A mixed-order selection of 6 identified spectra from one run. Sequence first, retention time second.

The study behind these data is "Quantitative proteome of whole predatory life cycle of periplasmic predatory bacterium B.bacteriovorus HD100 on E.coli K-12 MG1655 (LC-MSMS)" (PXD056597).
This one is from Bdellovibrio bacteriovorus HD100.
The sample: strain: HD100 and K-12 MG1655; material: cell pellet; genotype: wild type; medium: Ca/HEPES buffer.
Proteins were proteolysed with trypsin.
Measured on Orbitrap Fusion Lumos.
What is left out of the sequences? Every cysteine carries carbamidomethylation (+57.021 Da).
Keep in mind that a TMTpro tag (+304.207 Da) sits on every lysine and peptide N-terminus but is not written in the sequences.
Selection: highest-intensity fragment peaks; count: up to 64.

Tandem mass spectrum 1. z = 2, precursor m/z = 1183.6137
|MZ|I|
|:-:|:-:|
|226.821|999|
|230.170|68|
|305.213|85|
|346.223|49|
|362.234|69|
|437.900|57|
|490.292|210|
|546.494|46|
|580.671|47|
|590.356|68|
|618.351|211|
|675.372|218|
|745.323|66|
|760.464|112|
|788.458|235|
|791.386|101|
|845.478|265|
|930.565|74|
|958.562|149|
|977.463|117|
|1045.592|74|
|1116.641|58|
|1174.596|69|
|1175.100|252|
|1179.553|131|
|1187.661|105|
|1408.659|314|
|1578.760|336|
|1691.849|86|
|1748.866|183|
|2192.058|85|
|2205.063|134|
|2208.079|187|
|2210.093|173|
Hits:
  GQQGIGISAATTWAQMTNAR (secure, 99%)
Peaks accounted for:
| m/z | ion |
|---|---|
| 305.213 | whole tag |
| 362.234 | b1 |
| 490.292 | b2 |
| 590.356 | a3 |
| 618.351 | b3 |
| 675.372 | b4 |
| 760.464 | a5 |
| 788.458 | b5 |
| 791.386 | y7 |
| 845.478 | b6 |
| 930.565 | a7 |
| 958.562 | b7 |
| 977.463 | y8 |
| 1045.592 | b8 |
| 1174.596 | p-H2O 2+ |
| 1175.100 | p-NH3 2+ |
| 1179.553 | y10 |
| 1187.661 | b10 |
| 1408.659 | y13 |
| 1578.760 | y15 |
| 1691.849 | y16 |
| 1748.866 | y17 |
Elution time: 77.3 minutes

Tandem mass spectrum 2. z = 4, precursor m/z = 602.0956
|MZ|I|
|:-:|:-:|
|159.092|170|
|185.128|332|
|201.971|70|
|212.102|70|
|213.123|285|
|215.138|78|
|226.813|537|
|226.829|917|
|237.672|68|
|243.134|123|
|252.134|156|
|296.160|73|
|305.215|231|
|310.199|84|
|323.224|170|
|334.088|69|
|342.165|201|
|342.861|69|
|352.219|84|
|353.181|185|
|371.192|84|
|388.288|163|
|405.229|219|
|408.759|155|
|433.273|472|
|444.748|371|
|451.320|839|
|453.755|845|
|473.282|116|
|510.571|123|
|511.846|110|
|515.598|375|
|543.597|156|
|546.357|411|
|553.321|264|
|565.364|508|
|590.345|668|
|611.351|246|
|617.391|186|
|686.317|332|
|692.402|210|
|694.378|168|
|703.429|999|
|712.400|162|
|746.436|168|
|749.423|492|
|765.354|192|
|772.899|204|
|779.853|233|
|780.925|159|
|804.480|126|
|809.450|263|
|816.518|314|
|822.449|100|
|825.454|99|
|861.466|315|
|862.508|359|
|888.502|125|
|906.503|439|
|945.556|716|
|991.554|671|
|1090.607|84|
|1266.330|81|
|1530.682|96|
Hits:
  GLDLLEIAPTATPPTCK (secure, 99%)
Peaks accounted for:
| m/z | ion |
|---|---|
| 296.160 | TPP internal |
| 305.215 | whole tag |
| 371.192 | PTAT internal |
| 405.229 | y4 2+ |
| 444.748 | y5-H2O 2+ |
| 451.320 | y1 |
| 453.755 | y5 2+ |
| 590.345 | b3 |
| 611.351 | y2 |
| 703.429 | b4 |
| 712.400 | y3 |
| 809.450 | y4 |
| 816.518 | b5 |
| 906.503 | y5 |
| 945.556 | b6 |
Elution time: 85.5 minutes

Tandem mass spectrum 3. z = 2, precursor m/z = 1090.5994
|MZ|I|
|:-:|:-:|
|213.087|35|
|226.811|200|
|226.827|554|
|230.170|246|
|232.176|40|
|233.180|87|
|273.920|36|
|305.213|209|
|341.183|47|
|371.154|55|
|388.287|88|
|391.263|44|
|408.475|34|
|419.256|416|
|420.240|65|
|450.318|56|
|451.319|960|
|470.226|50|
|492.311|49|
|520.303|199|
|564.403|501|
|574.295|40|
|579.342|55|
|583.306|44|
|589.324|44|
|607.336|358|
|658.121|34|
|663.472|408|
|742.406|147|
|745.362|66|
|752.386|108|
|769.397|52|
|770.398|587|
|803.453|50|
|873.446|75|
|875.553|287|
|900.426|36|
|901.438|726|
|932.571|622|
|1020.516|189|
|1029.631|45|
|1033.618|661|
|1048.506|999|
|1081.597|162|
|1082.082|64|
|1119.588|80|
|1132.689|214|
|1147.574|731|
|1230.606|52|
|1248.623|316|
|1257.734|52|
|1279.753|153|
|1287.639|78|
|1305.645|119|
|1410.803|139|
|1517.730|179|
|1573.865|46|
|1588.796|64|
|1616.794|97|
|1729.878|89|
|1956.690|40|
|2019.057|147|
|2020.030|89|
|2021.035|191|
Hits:
  NTSYMFVTGPDVIK (secure, 99%)
Peaks accounted for:
| m/z | ion |
|---|---|
| 213.087 | PD internal |
| 305.213 | whole tag |
| 371.154 | TGPD internal |
| 391.263 | a1 |
| 419.256 | b1 |
| 451.319 | y1 |
| 492.311 | a2 |
| 520.303 | b2 |
| 564.403 | y2 |
| 579.342 | a3 |
| 589.324 | b3-H2O |
| 607.336 | b3 |
| 663.472 | y3 |
| 742.406 | a4 |
| 752.386 | b4-H2O |
| 770.398 | b4 |
| 873.446 | a5 |
| 875.553 | y5 |
| 901.438 | b5 |
| 932.571 | y6 |
| 1020.516 | a6 |
| 1033.618 | y7 |
| 1048.506 | b6 |
| 1081.597 | p-H2O 2+ |
| 1082.082 | p-NH3 2+ |
| 1132.689 | y8 |
| 1147.574 | b7 |
| 1230.606 | b8-H2O |
| 1248.623 | b8 |
| 1279.753 | y9 |
| 1287.639 | b9-H2O |
| 1305.645 | b9 |
| 1410.803 | y10 |
| 1517.730 | b11 |
| 1573.865 | y11 |
| 1588.796 | a12 |
| 1616.794 | b12 |
| 1729.878 | b13 |
Elution time: 80.3 minutes

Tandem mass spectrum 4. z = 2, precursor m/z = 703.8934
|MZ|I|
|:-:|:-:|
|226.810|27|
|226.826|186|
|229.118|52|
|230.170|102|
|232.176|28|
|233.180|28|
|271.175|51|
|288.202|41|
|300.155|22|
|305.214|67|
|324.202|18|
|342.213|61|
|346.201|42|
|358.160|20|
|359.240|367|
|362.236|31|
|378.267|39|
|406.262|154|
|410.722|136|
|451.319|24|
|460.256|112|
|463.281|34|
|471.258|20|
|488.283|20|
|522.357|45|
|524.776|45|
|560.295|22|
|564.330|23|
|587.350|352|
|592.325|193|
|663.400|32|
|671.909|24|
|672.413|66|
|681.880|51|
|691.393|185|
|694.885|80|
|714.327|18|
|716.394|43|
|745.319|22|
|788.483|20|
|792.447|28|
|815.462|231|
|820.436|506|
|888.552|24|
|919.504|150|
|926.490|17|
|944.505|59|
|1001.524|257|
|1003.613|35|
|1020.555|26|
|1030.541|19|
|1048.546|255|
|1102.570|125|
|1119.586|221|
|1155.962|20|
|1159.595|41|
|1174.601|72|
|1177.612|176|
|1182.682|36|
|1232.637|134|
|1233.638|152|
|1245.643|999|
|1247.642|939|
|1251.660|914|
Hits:
  TGEVEVEAIR (secure, 99%)
Peaks accounted for:
| m/z | ion |
|---|---|
| 229.118 | EV internal |
| 271.175 | y2-NH3 |
| 288.202 | y2 |
| 300.155 | VEA internal |
| 305.214 | whole tag |
| 342.213 | y3-NH3 |
| 358.160 | EVE internal |
| 359.240 | y3 |
| 378.267 | a1 |
| 406.262 | b1 |
| 463.281 | b2 |
| 471.258 | y4-NH3 |
| 488.283 | y4 |
| 564.330 | a3 |
| 587.350 | y5 |
| 592.325 | b3 |
| 663.400 | a4 |
| 691.393 | b4 |
| 694.885 | p-H2O 2+ |
| 716.394 | y6 |
| 815.462 | y7 |
| 820.436 | b5 |
| 919.504 | b6 |
| 926.490 | y8-H2O |
| 944.505 | y8 |
| 1001.524 | y9 |
| 1020.555 | a7 |
| 1030.541 | b7-H2O |
| 1048.546 | b7 |
| 1119.586 | b8 |
Elution time: 52.0 minutes

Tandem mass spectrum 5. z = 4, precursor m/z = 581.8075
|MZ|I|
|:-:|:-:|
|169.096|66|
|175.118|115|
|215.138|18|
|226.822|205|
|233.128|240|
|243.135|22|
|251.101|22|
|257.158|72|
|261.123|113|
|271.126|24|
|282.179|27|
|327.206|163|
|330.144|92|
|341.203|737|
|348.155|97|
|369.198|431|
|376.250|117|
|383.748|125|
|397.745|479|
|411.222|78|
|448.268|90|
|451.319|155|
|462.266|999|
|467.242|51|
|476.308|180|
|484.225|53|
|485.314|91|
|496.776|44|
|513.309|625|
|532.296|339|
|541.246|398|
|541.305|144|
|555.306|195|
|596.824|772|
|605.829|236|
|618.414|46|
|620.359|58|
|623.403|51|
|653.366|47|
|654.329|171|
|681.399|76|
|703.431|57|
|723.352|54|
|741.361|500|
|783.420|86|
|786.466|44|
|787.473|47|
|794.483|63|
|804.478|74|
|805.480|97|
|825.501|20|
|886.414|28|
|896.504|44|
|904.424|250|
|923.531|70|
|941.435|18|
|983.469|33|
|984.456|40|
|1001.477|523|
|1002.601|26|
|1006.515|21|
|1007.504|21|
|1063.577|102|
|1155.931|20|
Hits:
  AHPAIEWTIPYSLGDGHR (secure, 99%)
Peaks accounted for:
| m/z | ion |
|---|---|
| 169.096 | PA internal |
| 175.118 | y1 |
| 215.138 | TI internal |
| 233.128 | PY-CO internal |
| 243.135 | IE internal |
| 251.101 | YS internal |
| 257.158 | b2 2+ |
| 261.123 | PY internal |
| 271.126 | y5 2+ |
| 282.179 | PAI internal |
| 330.144 | PYS-H2O internal |
| 341.203 | b4 2+ |
| 348.155 | PYS internal |
| 369.198 | y3 |
| 376.250 | b1 |
| 397.745 | b5 2+ |
| 411.222 | PAIE internal |
| 462.266 | b6 2+ |
| 484.225 | y4 |
| 485.314 | a2 |
| 513.309 | b2 |
| 541.246 | y5 |
| 555.306 | b7 2+ |
| 596.824 | b8-H2O 2+ |
| 605.829 | b8 2+ |
| 653.366 | b9-H2O 2+ |
| 654.329 | y6 |
| 681.399 | b4 |
| 723.352 | y7-H2O |
| 741.361 | y7 |
| 783.420 | b11-H2O 2+ |
| 794.483 | b5 |
| 886.414 | y8-H2O |
| 904.424 | y8 |
| 923.531 | b6 |
| 983.469 | y9-H2O |
| 984.456 | y9-NH3 |
| 1001.477 | y9 |
Probably co-isolated: GLDITITTTAK (3+, m/z 581.36): y1 451.319, y3 623.403, b4 703.431, b5 804.478, y5 825.501
Elution time: 73.4 minutes

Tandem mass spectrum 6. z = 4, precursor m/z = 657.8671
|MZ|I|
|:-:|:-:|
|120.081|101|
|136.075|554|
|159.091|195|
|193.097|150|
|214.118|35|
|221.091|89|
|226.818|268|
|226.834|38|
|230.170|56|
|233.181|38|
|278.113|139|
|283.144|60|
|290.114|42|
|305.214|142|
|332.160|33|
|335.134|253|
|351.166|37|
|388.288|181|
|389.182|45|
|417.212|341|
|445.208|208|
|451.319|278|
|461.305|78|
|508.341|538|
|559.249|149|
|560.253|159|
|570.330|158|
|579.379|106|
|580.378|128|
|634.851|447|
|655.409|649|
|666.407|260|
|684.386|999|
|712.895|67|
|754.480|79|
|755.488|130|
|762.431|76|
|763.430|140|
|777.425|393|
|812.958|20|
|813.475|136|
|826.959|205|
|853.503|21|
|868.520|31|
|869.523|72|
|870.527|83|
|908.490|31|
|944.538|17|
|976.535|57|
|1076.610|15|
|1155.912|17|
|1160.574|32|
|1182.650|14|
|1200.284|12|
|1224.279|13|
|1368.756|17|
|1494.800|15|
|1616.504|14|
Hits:
  TKEGDEVWVYFSQK (secure, 99%)
Peaks accounted for:
| m/z | ion |
|---|---|
| 120.081 | immonium F |
| 136.075 | immonium Y |
| 159.091 | immonium W |
| 305.214 | whole tag |
| 451.319 | y1 |
| 570.330 | b5 2+ |
| 579.379 | y2 |
| 634.851 | b6 2+ |
| 666.407 | y3 |
| 684.386 | b7 2+ |
| 777.425 | b8 2+ |
| 813.475 | y4 |
| 826.959 | b9 2+ |
| 908.490 | b10 2+ |
| 976.535 | y5 |
Elution time: 79.8 minutes